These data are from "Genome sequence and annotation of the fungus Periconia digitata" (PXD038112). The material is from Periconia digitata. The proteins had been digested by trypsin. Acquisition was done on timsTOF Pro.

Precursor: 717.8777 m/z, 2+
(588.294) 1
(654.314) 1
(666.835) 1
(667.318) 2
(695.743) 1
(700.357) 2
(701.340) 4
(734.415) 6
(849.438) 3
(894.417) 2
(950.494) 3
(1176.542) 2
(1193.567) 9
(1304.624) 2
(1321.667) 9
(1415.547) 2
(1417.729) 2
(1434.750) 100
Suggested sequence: IKNETDPTLTFR - 90%
Modifications: none; Calculated mass: 1433.7514 Da; Mass error: -7.4 ppm; Intensity explained: 91%; Taxon: Periconia digitata; Neutral mass: 1433.741 Da
Identified fragments: y6 = 734.415, y7 = 849.438, y8 = 950.494, y10 = 1193.567, y11 = 1321.667, b6 = 701.340, y10-NH3 = 1176.542, y11-NH3 = 1304.624, precursor = 1434.750